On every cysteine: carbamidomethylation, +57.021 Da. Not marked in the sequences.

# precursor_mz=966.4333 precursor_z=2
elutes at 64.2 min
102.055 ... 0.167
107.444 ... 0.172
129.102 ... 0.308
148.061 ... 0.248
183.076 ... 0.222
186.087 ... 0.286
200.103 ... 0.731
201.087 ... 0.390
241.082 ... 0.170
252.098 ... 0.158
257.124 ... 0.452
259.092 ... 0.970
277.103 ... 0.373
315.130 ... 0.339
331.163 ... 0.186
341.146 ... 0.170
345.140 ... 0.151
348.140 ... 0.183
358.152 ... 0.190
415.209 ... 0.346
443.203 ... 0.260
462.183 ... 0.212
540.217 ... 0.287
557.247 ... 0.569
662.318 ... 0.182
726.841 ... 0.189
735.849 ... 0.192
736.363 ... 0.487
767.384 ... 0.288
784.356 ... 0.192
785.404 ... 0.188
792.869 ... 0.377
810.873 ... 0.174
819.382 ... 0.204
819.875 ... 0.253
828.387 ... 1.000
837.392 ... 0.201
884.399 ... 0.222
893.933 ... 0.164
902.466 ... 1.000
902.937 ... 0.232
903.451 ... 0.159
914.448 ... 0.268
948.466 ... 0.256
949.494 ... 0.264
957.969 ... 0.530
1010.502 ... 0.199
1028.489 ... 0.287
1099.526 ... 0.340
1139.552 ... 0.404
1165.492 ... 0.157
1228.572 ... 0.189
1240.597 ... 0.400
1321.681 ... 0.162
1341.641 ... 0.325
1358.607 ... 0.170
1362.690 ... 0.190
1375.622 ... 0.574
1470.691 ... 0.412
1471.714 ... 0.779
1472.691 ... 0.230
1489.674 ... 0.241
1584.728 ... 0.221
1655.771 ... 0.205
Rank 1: AQGWNPLKDETTENAEE (confidence 99%)
PTMs: none; Elemental formula: C81H122N22O33; Precursor error: -1.3 ppm; Cleavages seen: 13 of 16; Source protein: Thiamine-monophosphate kinase (thiL, A0A6N2W331); Position in protein: 334-350; Protein's organism: Bacteroides intestinalis; Neutral mass: 1930.852 Da
Marked peaks: 148.06 is y1 | 277.10 is y2 | 348.14 is y3 | 462.18 is y4 | 1165.49 is y10 | 1375.62 is y12 | 1489.67 is y13 | 200.10 is b2 | 257.12 is b3 | 443.20 is b4 | 557.25 is b5 | 767.38 is b7 | 1010.50 is b9 | 1139.55 is b10 | 1240.60 is b11 | 1341.64 is b12 | 1470.69 is b13 | 735.85 is b13 2+ | 1584.73 is b14 | 792.87 is b14 2+ | 1655.77 is b15 | 828.39 is b15 2+ | 259.09 is y2-H2O | 1358.61 is y12-NH3 | 183.08 is b2-NH3 | 540.22 is b5-NH3 | 662.32 is b12-H2O 2+ | 726.84 is b13-H2O 2+ | 784.36 is b14-NH3 2+ | 819.38 is b15-H2O 2+ | 819.88 is b15-NH3 2+ | 884.40 is b16-NH3 2+ | 415.21 is a4 | 186.09 is QG internal | 201.09 is AE internal | 315.13 is ENA internal | 345.14 is TEN internal | 358.15 is GWN internal | 102.06 is imm. E

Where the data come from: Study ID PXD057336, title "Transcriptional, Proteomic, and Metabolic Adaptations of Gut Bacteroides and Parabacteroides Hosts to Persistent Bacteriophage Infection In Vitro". Proteolysis: trypsin. Measured on Orbitrap Exploris 480 (HCD).